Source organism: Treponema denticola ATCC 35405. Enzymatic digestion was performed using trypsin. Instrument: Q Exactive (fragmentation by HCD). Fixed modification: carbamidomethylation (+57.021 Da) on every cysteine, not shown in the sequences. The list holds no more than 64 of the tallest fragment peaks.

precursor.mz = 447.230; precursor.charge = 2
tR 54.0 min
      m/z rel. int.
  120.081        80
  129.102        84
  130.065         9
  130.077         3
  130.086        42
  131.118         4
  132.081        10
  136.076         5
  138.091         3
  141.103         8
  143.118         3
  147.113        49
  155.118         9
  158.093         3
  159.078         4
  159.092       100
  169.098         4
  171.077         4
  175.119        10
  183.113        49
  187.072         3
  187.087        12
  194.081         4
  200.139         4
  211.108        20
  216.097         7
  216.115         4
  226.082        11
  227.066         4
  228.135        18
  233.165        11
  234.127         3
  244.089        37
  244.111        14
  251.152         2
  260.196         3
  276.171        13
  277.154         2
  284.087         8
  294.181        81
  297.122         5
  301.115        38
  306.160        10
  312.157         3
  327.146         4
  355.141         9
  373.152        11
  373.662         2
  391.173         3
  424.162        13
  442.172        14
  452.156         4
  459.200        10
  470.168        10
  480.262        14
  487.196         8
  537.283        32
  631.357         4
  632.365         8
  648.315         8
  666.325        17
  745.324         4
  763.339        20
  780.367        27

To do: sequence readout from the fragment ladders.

In neutral form, the 2+ precursor at m/z 447.230 has a mass of 892.445 Da.

y series (read from the C-terminus; start 19.018, water plus a proton):
y1 147.113: +128.095 = K
y2 294.181: +147.068 = F
y3 480.262: +186.081 = W
y4 537.283: +57.021 = G
y5 666.325: +129.042 = E
y6 780.367: +114.042 = N
Remaining mass between the last y ion and MH+: 113.09 = L/I

Matched to LNEGWFK, 892.444 Da calc. The masses do not tell L from I, so that choice is not read from the ladders.

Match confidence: 0.99
Peak labels: 147.11 (y1 +K), 294.18 (y2 +F), 480.26 (y3 +W), 537.28 (y4 +G), 666.33 (y5 +E), 780.37 (y6 +N), 228.14 (b2 +LN), 129.10 (y1-H2O), 130.09 (y1-NH3), 276.17 (y2-H2O), 277.15 (y2-NH3), 648.32 (y5-H2O), 763.34 (y6-NH3), 211.11 (b2-NH3), 200.14 (a2), 159.08 (internal EG-CO), 187.07 (internal EG), 301.12 (internal NEG), 355.14 (internal EGW-H2O), 373.15 (internal EGW), 487.20 (internal NEGW), 120.08 (immonium F), 159.09 (immonium W)